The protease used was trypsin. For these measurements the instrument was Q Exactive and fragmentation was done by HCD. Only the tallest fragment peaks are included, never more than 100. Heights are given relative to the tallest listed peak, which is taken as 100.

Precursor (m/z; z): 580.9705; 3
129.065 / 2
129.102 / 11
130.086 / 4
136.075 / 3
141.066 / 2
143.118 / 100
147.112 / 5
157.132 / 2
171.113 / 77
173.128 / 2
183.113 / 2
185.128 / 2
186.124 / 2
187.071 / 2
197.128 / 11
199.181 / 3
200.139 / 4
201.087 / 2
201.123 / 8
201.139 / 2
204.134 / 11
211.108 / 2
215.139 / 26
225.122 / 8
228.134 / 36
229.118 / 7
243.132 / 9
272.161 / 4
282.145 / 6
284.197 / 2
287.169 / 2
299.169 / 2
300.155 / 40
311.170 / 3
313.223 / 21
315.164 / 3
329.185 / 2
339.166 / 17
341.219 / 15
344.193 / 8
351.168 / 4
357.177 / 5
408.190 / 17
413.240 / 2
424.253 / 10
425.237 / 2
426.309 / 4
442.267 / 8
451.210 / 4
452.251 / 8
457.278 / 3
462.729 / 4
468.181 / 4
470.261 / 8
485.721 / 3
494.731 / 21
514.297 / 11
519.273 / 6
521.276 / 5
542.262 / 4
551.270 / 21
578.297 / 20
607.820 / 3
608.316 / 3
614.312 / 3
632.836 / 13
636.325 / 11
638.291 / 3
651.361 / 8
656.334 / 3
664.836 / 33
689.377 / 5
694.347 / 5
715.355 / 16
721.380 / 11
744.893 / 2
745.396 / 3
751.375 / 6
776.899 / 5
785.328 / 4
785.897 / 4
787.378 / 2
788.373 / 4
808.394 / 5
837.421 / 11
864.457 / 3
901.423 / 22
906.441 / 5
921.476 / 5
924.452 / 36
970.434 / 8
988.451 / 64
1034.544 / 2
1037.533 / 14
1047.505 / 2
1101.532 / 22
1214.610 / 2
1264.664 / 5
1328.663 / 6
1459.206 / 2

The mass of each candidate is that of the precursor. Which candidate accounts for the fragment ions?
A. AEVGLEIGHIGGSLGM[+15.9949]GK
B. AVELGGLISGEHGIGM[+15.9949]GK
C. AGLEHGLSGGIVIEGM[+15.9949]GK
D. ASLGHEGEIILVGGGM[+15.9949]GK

Choice B, AVELGGLISGEHGIGM[+15.9949]GK. Matching the b and y ions to the spectrum gives 12 for A, 24 for B, 5 for C and 6 for D.

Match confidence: confident
Fragment ions:
  129.102 y1-H2O
  130.086 y1-NH3
  143.118 a2
  147.112 y1
  171.113 b2
  173.128 IS-CO internal
  183.113 IS-H2O internal
  186.124 y2-H2O
  187.071 GE internal
  201.123 IS internal
  204.134 y2
  211.108 VE-H2O internal
  215.139 EL-CO internal
  225.122 EL-H2O internal
  228.134 LGG internal
  229.118 VE internal
  243.132 EL internal
  272.161 a3
  282.145 b3-H2O
  284.197 GLI internal
  287.169 y3-CH4SO
  300.155 b3
  341.219 LGGL internal
  344.193 y4-CH4SO
  351.168 y3
  357.177 ELGG internal
  408.190 y4
  413.240 b4
  442.267 a5
  451.210 y9(2+)
  452.251 b5-H2O
  457.278 y5-CH4SO
  462.729 y10-CH4SO(2+)
  470.261 b5
  485.721 y10-H2O(2+)
  494.731 y10(2+)
  514.297 y6-CH4SO
  519.273 y11-CH4SO(2+)
  521.276 y5
  542.262 y11-H2O(2+)
  551.270 y11(2+)
  578.297 y6
  607.820 y12(2+)
  608.316 y12(2+) iso1
  632.836 y14-CH4SO(2+)
  636.325 y13(2+)
  651.361 y7-CH4SO
  664.836 y14(2+)
  689.377 y15-CH4SO(2+)
  715.355 y7
  721.380 y15(2+)
  776.899 y16-H2O(2+)
  785.897 y16(2+)
  837.421 y9-CH4SO
  901.423 y9
  924.452 y10-CH4SO
  970.434 y10-H2O
  988.451 y10
  1037.533 y11-CH4SO
  1101.532 y11
  1214.610 y12
  1264.664 y14-CH4SO
  1328.663 y14